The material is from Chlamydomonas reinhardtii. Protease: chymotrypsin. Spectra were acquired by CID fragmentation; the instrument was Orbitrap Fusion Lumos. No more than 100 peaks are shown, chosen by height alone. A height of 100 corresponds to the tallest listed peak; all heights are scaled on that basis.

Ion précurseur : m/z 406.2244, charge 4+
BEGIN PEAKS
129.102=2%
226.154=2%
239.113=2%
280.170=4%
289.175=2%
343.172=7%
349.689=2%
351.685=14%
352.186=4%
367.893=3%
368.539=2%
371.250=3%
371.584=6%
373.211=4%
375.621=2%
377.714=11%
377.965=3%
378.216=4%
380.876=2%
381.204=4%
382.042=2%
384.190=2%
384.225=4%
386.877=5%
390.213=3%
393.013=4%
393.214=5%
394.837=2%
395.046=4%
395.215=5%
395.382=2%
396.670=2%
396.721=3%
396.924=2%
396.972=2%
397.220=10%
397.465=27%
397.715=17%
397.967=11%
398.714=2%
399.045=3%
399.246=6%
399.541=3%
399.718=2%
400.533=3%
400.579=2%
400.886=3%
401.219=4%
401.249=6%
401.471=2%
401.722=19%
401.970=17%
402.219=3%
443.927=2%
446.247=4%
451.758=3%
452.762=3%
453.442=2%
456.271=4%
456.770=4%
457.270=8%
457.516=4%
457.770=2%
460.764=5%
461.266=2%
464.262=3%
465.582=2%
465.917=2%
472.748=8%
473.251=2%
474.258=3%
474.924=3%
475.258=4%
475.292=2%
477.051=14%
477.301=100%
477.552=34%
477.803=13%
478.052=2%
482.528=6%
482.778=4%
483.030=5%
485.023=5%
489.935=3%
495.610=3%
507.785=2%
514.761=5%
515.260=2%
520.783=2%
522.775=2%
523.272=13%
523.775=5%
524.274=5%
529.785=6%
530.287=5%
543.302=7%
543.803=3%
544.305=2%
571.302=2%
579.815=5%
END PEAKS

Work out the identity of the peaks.
- 351.685: y5^2
- 472.748: y7^2
- 523.272: y8^2
- 579.815: y9^2
- 386.877: y9^3
- 495.610: y12^3
- 239.113: b2
- 464.262: b4
- 289.175: b5^2
- 460.764: b8^2
- 343.172: y5-NH3^2
- 514.761: y8-NH3^2
- 571.302: y9-NH3^2
- 446.247: b4-H2O
- 280.170: b5-H2O^2
- 451.758: b8-H2O^2
- 401.722: precursor-H2O^4
- 401.970: precursor-NH3^4
- 352.186: y5^2 iso1
- 402.219: precursor-NH3^4 iso1
- 461.266: b8^2 iso1
- 473.251: y7^2 iso1
- 515.260: y8-NH3^2 iso1
- 523.775: y8^2 iso1
- 524.274: y8^2 iso2

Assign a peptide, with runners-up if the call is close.
- HTPKLTLEQRREN [almost certain]

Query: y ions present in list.
y5, y7, y8, y9 and y12.

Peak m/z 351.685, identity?
m/z 351.685 represents y5^2, namely the last 5 residues (QRREN), charge 2+.

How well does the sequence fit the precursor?
theoretical_mz=406.2247; error=-0.7 ppm.